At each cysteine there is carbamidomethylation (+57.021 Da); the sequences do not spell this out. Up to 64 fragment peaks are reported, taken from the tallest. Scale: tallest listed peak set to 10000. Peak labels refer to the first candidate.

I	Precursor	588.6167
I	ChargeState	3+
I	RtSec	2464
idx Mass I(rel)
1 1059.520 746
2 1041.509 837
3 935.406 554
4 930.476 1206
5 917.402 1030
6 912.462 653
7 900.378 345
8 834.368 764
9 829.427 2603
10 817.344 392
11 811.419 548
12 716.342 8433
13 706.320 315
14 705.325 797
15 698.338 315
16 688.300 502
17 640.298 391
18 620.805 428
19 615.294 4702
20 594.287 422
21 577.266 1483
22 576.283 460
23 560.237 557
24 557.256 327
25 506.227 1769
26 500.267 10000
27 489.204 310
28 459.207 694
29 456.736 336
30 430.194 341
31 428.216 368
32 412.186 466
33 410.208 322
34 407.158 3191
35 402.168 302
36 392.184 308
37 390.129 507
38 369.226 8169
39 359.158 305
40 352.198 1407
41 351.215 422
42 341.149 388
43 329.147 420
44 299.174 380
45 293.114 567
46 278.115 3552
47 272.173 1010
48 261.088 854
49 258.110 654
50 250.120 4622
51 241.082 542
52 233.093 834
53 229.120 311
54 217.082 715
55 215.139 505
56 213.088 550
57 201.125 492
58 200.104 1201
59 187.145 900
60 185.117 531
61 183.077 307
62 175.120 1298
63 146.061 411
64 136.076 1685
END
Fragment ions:
175.120 y1 +R
272.173 y2 +P
369.226 y3 +P
185.117 y3^2
500.267 y4 +M
615.294 y5 +D
716.342 y6 +T
829.427 y7 +L
930.476 y8 +T
1059.520 y9 +E
594.287 y10^2 +Q
278.115 b2 +NY
407.158 b3 +E
506.227 b4 +V
577.266 b5 +A
705.325 b6 +Q
834.368 b7 +E
935.406 b8 +T
351.215 y3-H2O
352.198 y3-NH3
698.338 y6-H2O
811.419 y7-H2O
912.462 y8-H2O
456.736 y8-H2O^2
1041.509 y9-H2O
620.805 y11-H2O^2
261.088 b2-NH3
390.129 b3-NH3
489.204 b4-NH3
560.237 b5-NH3
688.300 b6-NH3
817.344 b7-NH3
917.402 b8-H2O
250.120 a2
187.145 int(TL-CO)
200.104 int(AQ)
201.125 int(EV-CO)
215.139 int(TL)
217.082 int(TD)
229.120 int(EV)
258.110 int(QE)
293.114 int(YE)
299.174 int(VAQ)
329.147 int(AQE)
341.149 int(QET-H2O)
359.158 int(QET)
392.184 int(YEV)
428.216 int(EVAQ)
430.194 int(AQET)
136.076 imm(Y)
Best hit: NYEVAQETLTDMPPR [0.99]
Share of listed intensity explained: 92%; Bond coverage: 13 of 14; From protein: Intraflagellar transport protein 70A (IFT70A, Q86WT1); Position in protein: 266-280; Order not fixed by the main ion series: N1-Y2

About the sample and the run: The material is from Homo sapiens. Protease for the digest: trypsin. MS/MS fragmentation: HCD.